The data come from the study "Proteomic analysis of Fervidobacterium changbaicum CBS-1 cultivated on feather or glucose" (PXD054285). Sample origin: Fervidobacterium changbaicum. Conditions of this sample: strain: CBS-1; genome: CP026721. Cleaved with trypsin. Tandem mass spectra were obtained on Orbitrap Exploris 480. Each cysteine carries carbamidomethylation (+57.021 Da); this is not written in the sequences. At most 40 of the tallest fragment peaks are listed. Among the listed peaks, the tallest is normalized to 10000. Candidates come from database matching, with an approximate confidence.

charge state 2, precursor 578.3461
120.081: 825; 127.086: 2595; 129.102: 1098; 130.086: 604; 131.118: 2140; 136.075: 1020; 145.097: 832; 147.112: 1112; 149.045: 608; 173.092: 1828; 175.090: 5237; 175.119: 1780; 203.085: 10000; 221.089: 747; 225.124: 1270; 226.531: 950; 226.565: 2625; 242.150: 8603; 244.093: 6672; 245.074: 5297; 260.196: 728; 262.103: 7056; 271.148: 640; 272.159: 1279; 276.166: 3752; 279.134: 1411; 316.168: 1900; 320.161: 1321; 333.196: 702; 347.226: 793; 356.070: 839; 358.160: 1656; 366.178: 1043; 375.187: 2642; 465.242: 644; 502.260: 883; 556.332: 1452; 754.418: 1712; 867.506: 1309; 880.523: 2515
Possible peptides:
  TAVILRPETR (near certain, 99%)
Monoisotopic mass: 1154.6772 Da | Error: +0.4 ppm | Bond coverage: 5 of 9 | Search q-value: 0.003 | Protein match: Phosphoesterase (CBS1_10060, A0ABX5QUK5) | Protein positions: 148-157 | Species: Fervidobacterium changbaicum | Measured neutral mass: 1154.678 Da | Peptide ends: one end was not made by the enzyme
Assigned peaks: 145.097: a2, 173.092: b2, 175.119: y1, 272.159: b3, 276.166: y2, 502.260: y4, 754.418: y6-17, 867.506: y7-17, 880.523: b8